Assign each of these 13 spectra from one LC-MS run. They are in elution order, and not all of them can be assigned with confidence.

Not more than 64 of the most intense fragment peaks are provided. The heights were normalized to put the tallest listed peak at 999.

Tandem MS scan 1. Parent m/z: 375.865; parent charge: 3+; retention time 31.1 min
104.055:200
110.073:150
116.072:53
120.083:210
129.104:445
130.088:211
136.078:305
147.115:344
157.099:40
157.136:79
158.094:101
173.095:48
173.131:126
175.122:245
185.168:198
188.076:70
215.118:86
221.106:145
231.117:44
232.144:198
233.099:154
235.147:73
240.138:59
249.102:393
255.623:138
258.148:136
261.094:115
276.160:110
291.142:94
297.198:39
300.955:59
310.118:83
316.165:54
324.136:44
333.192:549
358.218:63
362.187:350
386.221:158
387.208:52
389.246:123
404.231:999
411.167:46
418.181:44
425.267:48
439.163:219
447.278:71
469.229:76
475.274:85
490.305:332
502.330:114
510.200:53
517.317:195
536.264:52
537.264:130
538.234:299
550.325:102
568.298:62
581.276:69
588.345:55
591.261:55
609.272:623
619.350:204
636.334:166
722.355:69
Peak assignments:
- 110.073: H immonium
- 158.094: y1-NH3+
- 173.095: internal AT
- 175.122: y1+
- 215.118: y2-NH3+
- 232.144: y2+
- 310.118: b3+
- 316.165: y3-NH3+
- 324.136: internal GHE
- 333.192: y3+
- 386.221: y4-H2O+
- 387.208: y4-NH3+
- 404.231: y4+
- 411.167: a4+
- 439.163: b4+
- 517.317: y5+
- 538.234: b5+
- 581.276: a6+
- 591.261: b6-H2O+
- 609.272: b6+
- 722.355: b7+
Interpretation: N(+0.98)GHEVAIATGR [98%]

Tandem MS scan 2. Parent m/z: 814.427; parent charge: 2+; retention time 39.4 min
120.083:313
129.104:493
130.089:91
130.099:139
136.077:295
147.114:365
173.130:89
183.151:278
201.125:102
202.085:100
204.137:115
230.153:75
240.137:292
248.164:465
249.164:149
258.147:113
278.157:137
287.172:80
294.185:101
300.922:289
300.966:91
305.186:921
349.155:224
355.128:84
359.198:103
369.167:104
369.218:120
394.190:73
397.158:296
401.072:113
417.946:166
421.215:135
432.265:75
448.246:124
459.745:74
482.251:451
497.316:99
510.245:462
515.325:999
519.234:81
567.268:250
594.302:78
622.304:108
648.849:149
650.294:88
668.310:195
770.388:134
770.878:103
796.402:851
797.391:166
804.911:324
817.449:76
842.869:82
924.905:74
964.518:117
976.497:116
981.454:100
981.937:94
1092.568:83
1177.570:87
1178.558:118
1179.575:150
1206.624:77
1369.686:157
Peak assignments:
- 120.083: F immonium
- 129.104: y1-H2O+
- 130.089: y1-NH3+
- 136.077: Y immonium
- 147.114: y1+
- 230.153: a2+
- 240.137: b2-H2O+
- 248.164: y2+
- 258.147: b2+
- 359.198: y3-H2O+
- 421.215: b3+
- 448.246: y4+
- 804.911: precursor-H2O++
- 817.449: y7+
- 964.518: y8+
- 1092.568: y9+
- 1206.624: y10+
- 1369.686: y11+
Interpretation: EKYNQFQQLAETK with an M+1 precursor [99%]

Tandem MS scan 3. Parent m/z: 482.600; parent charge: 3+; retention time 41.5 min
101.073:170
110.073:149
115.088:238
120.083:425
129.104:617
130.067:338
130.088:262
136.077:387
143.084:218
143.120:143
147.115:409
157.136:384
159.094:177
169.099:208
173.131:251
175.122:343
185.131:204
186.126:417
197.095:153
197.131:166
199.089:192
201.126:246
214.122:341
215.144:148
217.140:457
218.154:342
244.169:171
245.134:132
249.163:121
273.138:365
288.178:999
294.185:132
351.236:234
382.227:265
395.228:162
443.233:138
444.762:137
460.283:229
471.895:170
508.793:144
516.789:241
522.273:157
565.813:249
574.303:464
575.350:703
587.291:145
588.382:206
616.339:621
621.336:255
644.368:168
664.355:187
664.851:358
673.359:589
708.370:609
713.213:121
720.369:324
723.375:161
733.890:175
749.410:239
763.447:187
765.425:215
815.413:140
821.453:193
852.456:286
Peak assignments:
- 101.073: Q immonium
- 120.083: F immonium
- 175.122: y1+
- 186.126: a2+
- 197.095: b2-NH3+
- 214.122: b2+
- 288.178: y4++
- 395.228: y6++
- 443.233: internal TNQV
- 444.762: y7++
- 460.283: y3-H2O+
- 508.793: y8++
- 565.813: y9++
- 575.350: y4+
- 616.339: y10++
- 664.355: y11-H2O++
- 664.851: y11-NH3++
- 673.359: y11++
Interpretation: VNTNQVVDPFRR with an M+1 precursor [99%]

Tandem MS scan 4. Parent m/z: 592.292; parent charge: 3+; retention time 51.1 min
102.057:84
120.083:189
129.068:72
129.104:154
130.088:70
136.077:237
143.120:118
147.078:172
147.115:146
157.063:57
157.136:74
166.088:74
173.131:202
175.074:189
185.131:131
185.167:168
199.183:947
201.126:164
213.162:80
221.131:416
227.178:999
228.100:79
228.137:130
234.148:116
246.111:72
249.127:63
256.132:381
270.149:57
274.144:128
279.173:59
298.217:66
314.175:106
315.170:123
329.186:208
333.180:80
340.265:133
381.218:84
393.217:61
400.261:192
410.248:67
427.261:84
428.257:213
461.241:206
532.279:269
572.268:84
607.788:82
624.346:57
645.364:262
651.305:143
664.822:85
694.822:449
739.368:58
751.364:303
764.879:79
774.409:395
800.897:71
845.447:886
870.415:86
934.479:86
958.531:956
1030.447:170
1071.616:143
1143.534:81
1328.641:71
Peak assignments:
- 120.083: F immonium
- 129.104: y1-H2O+
- 130.088: y1-NH3+
- 147.078: a2+
- 147.115: y1+
- 157.063: b2-H2O+
- 175.074: b2+
- 228.100: internal SSA-H2O
- 234.148: y2+
- 246.111: internal SSA
- 256.132: b3-H2O+
- 274.144: b3+
- 381.218: y3+
- 572.268: y9++
- 607.788: y10++
- 624.346: y5+
- 651.305: y11++
- 694.822: y12++
- 739.368: y6+
- 751.364: y13++
- 800.897: y14++
- 870.415: y7+
- 1030.447: y8+
- 1143.534: y9+
Interpretation: SSVLSSALC(+57.02)MDKDFSK [99%]

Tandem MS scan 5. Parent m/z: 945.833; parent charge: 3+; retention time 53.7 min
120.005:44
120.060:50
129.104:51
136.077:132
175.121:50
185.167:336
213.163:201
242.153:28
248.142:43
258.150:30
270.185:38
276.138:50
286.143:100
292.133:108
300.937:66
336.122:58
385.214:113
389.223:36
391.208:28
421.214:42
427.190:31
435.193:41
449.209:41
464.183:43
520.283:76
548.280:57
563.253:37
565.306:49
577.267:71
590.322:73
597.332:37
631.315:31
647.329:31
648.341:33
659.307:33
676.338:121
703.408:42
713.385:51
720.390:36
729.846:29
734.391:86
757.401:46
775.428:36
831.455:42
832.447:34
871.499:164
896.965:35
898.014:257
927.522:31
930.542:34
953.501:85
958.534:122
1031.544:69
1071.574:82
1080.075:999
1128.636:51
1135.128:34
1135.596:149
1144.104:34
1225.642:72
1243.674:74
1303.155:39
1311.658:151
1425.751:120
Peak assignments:
- 136.077: Y immonium
- 175.121: y1+
- 185.167: a2+
- 213.163: b2+
- 270.185: b3+
- 286.143: internal LGD
- 292.133: internal YQ
- 336.122: internal GDY
- 385.214: b4+
- 449.209: internal LGDY
- 464.183: internal GDYQ
- 520.283: a5+
- 548.280: b5+
- 597.332: internal PGVLET
- 648.341: a6+
- 659.307: b6-NH3+
- 676.338: b6+
- 703.408: y6+
- 713.385: y12++
- 831.455: y7+
- 832.447: y14++
- 896.965: y15++
- 930.542: y8+
- 953.501: y16++
- 1031.544: y18++
- 1071.574: y19-NH3++
- 1080.075: y19++
- 1135.596: y20-NH3++
- 1144.104: y20++
- 1225.642: y21++
- 1303.155: y23-NH3++
- 1311.658: y23++
- 1425.751: y12+
Interpretation: VLGDYQPGVLETHPNHFVQWASLAR with an M+1 precursor [90%]

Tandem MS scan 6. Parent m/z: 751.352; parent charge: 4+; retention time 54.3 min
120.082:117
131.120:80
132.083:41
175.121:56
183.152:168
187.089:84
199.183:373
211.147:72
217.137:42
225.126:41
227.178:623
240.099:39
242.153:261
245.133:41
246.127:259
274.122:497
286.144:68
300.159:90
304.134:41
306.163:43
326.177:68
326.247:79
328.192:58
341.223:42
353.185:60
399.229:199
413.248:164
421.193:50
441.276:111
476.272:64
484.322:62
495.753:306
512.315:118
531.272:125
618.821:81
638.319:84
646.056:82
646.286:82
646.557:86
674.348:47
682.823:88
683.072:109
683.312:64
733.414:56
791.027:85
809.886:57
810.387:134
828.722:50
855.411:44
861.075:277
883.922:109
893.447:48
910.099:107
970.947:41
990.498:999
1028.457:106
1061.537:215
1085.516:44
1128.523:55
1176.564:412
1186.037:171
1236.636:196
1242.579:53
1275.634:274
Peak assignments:
- 120.082: F immonium
- 175.121: y1+
- 246.127: a2+
- 274.122: b2+
- 326.177: internal PID
- 421.193: b3+
- 646.056: y22++++
- 682.823: y23++++
- 683.072: y23++++ isotope
- 791.027: y20+++
- 828.722: y21+++
- 861.075: y22+++
- 910.099: y23+++
- 970.947: y16++
- 1028.457: y17++
- 1128.523: y19++
- 1186.037: y20++
- 1242.579: y21++
Interpretation: SWFPIDSIDEEVSHSNEEEDEVPRR with an M+1 precursor [90%]

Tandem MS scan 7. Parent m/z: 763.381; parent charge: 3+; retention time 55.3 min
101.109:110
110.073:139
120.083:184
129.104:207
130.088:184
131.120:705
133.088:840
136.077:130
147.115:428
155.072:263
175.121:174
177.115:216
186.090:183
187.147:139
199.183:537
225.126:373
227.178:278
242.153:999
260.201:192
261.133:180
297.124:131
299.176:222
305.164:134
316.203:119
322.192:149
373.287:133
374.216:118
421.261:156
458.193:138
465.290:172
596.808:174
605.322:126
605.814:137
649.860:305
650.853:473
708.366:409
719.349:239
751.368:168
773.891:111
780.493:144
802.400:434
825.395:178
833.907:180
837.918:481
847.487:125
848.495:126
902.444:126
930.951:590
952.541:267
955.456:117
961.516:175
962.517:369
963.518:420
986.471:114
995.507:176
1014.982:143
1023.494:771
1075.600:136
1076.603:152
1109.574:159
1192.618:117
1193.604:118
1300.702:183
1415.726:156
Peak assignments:
- 110.073: H immonium
- 120.083: F immonium
- 175.121: y1+
- 186.090: internal QG
- 225.126: b2-NH3+
- 242.153: b2+
- 299.176: b3+
- 305.164: y2-NH3+
- 322.192: y2+
- 421.261: y3+
- 650.853: y12++
- 708.366: y13++
- 773.891: y14++
- 780.493: y6+
- 802.400: y15++
- 837.918: y16++
- 902.444: y17++
- 930.951: y18++
- 952.541: y8+
- 986.471: y19-NH3++
- 1014.982: y20-NH3++
- 1023.494: y20++
- 1300.702: y12+
- 1415.726: y13+
Interpretation: LQGQGEAGMN(+0.98)GGPHGDLFVVFR with an M+1 precursor [90%]

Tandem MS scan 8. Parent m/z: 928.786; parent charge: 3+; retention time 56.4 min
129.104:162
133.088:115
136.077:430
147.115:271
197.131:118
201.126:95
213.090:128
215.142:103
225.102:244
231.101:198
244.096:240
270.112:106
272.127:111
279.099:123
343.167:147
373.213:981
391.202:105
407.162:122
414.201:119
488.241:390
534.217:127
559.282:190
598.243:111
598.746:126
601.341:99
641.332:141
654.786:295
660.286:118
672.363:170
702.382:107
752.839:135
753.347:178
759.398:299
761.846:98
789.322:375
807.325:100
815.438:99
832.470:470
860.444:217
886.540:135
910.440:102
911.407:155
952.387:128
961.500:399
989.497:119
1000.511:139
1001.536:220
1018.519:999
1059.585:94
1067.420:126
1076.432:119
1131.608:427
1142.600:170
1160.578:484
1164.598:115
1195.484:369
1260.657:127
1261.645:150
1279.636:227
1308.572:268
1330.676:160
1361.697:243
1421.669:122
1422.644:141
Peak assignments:
- 129.104: y1-H2O+
- 136.077: Y immonium
- 147.115: y1+
- 197.131: internal LT-H2O
- 201.126: internal SL
- 213.090: internal DP
- 215.142: internal LT
- 225.102: b2+
- 231.101: internal TE
- 244.096: internal DQ
- 279.099: internal YD
- 373.213: y3+
- 407.162: internal YDQ
- 488.241: y4+
- 534.217: b9++
- 559.282: y5+
- 598.243: b10++
- 598.746: b10++ isotope
- 654.786: b11++
- 660.286: b6+
- 672.363: y6+
- 752.839: b13-H2O++
- 753.347: b13-NH3++
- 759.398: y7+
- 761.846: b13++
- 789.322: b7+
- 860.444: y8+
- 952.387: b8+
- 961.500: y9+
- 1000.511: y10-H2O+
- 1018.519: y10+
- 1067.420: b9+
- 1131.608: y11+
- 1195.484: b10+
- 1260.657: y12+
- 1279.636: y23++
- 1308.572: b11+
- 1361.697: y13+
- 1421.669: b12+
Interpretation: SHYSNAEYDQLLTEIGTTSLADPEK with an M+2 precursor [99%]

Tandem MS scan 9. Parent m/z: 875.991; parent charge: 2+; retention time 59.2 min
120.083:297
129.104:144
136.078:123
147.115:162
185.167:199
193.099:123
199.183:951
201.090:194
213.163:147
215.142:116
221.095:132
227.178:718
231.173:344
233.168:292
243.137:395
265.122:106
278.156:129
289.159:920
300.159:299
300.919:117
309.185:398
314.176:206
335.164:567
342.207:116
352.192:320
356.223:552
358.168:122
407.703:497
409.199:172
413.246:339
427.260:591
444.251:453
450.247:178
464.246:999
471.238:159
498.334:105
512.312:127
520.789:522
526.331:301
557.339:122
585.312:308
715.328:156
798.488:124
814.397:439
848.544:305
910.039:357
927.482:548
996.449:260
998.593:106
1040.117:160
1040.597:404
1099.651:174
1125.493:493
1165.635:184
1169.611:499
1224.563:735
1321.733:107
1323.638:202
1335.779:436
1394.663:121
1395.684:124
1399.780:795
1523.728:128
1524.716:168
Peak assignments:
- 129.104: y1-H2O+
- 136.078: Y immonium
- 147.115: y1+
- 265.122: b2+
- 444.251: y4+
- 557.339: y5+
- 798.488: y7+
- 998.593: y9+
- 1099.651: y10+
Interpretation: YTGTDLTSILQLPAEK with an M+1 precursor [85%]

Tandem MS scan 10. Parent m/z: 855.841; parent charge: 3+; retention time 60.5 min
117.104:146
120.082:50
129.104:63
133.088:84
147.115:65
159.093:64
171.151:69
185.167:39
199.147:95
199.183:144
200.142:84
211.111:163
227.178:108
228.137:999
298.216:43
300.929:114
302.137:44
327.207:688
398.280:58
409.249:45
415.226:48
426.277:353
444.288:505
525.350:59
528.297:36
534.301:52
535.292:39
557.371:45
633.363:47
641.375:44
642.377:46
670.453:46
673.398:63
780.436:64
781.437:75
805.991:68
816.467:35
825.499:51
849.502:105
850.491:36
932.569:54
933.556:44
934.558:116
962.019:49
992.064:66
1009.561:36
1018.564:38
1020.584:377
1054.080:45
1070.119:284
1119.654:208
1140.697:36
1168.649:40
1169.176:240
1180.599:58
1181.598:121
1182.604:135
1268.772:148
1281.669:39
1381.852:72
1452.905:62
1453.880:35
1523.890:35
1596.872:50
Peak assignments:
- 129.104: y1-H2O+
- 147.115: y1+
- 171.151: internal VV-CO
- 199.147: internal VV
- 199.183: internal II-CO
- 200.142: a2+
- 211.111: b2-NH3+
- 227.178: internal II
- 228.137: b2+
- 298.216: internal VVV
- 327.207: b3+
- 398.280: a4+
- 409.249: b4-NH3+
- 426.277: b4+
- 444.288: y4+
- 525.350: b5+
- 557.371: y5+
- 670.453: y6+
- 805.991: y16++
- 849.502: y17++
- 850.491: b9-NH3+
- 934.558: y19++
- 992.064: y20++
- 1020.584: y21++
- 1070.119: y22++
- 1119.654: y23++
- 1140.697: y10+
- 1169.176: y24++
- 1268.772: y12+
- 1381.852: y13+
- 1452.905: y14+
Interpretation: VQVVVGDGLSSAAIGANIKDIIPSIK with an M+1 precursor [99%]

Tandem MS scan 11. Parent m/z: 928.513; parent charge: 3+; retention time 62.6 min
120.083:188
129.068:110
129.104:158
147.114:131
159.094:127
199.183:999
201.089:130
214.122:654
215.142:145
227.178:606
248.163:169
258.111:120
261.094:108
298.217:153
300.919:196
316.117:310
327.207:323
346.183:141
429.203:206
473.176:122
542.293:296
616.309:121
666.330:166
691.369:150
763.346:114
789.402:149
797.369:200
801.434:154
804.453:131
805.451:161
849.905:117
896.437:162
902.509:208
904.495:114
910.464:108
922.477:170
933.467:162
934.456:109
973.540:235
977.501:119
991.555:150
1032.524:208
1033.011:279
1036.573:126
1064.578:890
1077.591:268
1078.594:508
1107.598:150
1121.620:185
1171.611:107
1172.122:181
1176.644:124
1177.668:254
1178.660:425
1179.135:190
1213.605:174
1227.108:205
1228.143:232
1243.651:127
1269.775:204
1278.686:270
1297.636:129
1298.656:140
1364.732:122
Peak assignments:
- 120.083: F immonium
- 129.104: y1-H2O+
- 147.114: y1+
- 199.183: a2+
- 227.178: b2+
- 298.217: b3+
- 316.117: internal AED
- 429.203: internal IAED
- 542.293: b5+
- 991.555: b19++
- 1064.578: y19++
- 1107.598: b10+
- 1172.122: b22-NH3++
- 1213.605: y11+
- 1278.686: y23++
Interpretation: LIAEDLPNLQLLHVNGGALSQYFEK with an M+1 precursor [70%]

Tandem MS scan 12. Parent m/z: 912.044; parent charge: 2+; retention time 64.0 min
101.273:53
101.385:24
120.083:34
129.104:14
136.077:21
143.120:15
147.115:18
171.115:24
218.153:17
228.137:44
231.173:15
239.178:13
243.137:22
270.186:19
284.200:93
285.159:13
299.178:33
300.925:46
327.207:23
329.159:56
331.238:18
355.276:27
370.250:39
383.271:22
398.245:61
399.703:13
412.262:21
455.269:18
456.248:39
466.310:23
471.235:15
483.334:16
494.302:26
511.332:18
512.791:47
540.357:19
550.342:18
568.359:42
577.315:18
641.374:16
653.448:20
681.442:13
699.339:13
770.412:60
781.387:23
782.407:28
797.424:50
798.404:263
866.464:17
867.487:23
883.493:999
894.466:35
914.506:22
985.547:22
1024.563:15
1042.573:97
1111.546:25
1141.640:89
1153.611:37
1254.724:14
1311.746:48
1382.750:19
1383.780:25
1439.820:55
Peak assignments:
- 120.083: F immonium
- 129.104: y1-H2O+
- 136.077: Y immonium
- 143.120: a2+
- 147.115: y1+
- 171.115: b2+
- 218.153: y2+
- 228.137: internal VGA
- 270.186: internal GIV
- 284.200: b3+
- 285.159: internal VGAG
- 299.178: internal GAGI
- 327.207: internal GIVG
- 331.238: y3+
- 355.276: a4+
- 383.271: b4+
- 483.334: a6+
- 494.302: y4+
- 511.332: b6+
- 550.342: b7-H2O+
- 641.374: y5+
- 681.442: b8+
- 914.506: y8+
- 985.547: y9+
- 1024.563: y10-H2O+
- 1042.573: y10+
- 1141.640: y11+
- 1254.724: y12+
- 1311.746: y13+
- 1439.820: y15+
Interpretation: IGIVGAGIVGATTAFYLAK with an M+1 precursor [99%]

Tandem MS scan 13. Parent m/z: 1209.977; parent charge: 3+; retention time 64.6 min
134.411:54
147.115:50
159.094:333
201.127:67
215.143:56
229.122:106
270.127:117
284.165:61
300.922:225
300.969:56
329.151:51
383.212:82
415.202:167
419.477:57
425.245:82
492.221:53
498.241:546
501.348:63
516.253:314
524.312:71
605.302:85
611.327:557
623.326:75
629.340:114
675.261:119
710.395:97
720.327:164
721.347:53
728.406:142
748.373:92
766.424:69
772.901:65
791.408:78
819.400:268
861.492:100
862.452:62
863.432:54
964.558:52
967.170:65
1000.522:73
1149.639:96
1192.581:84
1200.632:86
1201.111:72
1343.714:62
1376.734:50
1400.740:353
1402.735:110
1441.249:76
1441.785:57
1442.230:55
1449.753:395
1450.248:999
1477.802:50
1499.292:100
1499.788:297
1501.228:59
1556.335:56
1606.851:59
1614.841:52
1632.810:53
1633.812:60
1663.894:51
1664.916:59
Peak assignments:
- 147.115: y1+
- 159.094: W immonium
- 201.127: a2+
- 215.143: internal TI
- 229.122: b2+
- 415.202: b3+
- 425.245: internal IVPD
- 498.241: b4-H2O+
- 501.348: y4+
- 516.253: b4+
- 611.327: b5-H2O+
- 629.340: b5+
- 710.395: b6-H2O+
- 728.406: b6+
- 964.558: y9+
- 1149.639: y12+
- 1200.632: y23++
- 1343.714: y26++
- 1441.249: y28-NH3++
- 1449.753: y28++
- 1450.248: y28++ isotope
- 1477.802: y15+
- 1499.292: y29++
- 1499.788: y29++ isotope
- 1663.894: y16+
Interpretation: DLWTIVPDGTQGNTITLHWTNIGGAGGSYVQLIK with an M+2 precursor [45%] or DLWTIVPDGTQGN(+0.98)TITLHWTNIGGAGGSYVQLIK with an M+1 precursor [25%] or DLWTIVPDGTQ(+0.98)GNTITLHWTNIGGAGGSYVQLIK with an M+1 precursor [15%]
The 1 Da shift has two readings: isotope or deamidation.

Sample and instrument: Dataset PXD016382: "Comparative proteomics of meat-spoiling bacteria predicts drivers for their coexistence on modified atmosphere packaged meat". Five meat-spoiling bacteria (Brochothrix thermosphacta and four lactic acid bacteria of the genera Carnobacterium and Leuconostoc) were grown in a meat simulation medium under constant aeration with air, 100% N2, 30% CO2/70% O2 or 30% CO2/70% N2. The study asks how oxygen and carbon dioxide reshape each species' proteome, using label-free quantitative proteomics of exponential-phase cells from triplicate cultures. The proteins were cleaved with trypsin. The instrument in this experiment was Q Exactive HF-X; ions were fragmented by HCD.